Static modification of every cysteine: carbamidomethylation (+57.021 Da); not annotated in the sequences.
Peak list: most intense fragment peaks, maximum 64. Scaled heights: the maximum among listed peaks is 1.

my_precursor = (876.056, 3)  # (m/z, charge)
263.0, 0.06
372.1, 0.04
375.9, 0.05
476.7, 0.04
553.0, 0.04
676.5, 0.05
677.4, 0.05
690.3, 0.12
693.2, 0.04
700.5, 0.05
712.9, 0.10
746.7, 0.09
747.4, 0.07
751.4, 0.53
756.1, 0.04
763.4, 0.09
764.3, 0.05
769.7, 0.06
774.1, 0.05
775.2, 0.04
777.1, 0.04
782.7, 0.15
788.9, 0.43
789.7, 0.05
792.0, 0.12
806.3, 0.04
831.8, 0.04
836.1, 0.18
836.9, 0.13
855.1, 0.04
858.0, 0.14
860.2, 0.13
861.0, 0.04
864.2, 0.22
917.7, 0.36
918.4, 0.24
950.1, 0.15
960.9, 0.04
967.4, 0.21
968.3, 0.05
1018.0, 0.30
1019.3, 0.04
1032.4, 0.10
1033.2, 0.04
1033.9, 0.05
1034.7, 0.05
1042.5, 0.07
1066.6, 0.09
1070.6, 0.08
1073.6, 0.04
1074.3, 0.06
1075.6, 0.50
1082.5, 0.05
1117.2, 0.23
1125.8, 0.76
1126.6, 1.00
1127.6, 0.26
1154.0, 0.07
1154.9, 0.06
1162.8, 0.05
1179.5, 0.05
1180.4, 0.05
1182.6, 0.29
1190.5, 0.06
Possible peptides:
1) DFLTDTVDNIICDNAETTEHM[Oxidation]R (confidence 90%)
Theoretical neutral mass: 2625.1323 Da; Intensity explained: 47%; Source protein: Ribonuclease G (Amuc_0541, B2UP09); Neutral mass: 2625.146 Da; Residues the ladder does not order: D1-F2, N9-I10, C12-R22
What each peak is: 690.3 y11++ | 746.7 y12++ | 860.2 y14++ | 917.7 y15++ | 967.4 y16++ | 1018.0 y17++ | 1075.6 y18++ | 1125.8 y19++ | 751.4 y19+++ | 1182.6 y20++ | 788.9 y20+++ | 263.0 b2 | 693.2 b6 | 1066.6 y18-H2O++ | 1117.2 y19-H2O++

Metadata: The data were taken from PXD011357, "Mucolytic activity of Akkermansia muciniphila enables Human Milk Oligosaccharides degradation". This sample is of Akkermansia muciniphila ATCC BAA-835 origin. Enzyme: trypsin. Fragmentation was carried out by CID, with LTQ Orbitrap as the instrument. Fragment masses are of low resolution, good to about 0.5 m/z.